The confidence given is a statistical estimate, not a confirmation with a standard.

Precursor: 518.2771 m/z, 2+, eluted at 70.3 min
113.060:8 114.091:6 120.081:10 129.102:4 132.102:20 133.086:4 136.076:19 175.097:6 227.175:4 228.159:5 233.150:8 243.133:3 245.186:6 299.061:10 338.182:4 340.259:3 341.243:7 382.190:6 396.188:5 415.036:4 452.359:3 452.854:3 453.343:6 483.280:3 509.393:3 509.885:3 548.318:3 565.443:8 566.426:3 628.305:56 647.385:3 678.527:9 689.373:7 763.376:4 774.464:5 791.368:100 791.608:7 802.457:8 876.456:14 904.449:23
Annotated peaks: 132.10 [y1], 245.19 [y2], 628.31 [b6], 791.37 [b7], 396.19 [b7++], 904.45 [b8], 114.09 [y1-H2O], 227.18 [y2-H2O], 763.38 [a7], 876.46 [a8], 136.08 [immonium Y]
Call: ARDGLDYIL - strong, 90%
PTMs: none
Monoisotopic mass: 1034.5397 Da
Intensity explained: 62%
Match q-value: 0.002
Order not shown by the fragments: A1-D6

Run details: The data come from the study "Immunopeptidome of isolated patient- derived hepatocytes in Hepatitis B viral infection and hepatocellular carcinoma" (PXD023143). Taxonomy: Homo sapiens. Conditions of this sample: extract: HLA-I bound peptides (immunoprecipitation). No enzymatic digestion preceded the measurement of these peptides. The spectra come from Orbitrap Fusion Lumos, and fragmentation was by HCD.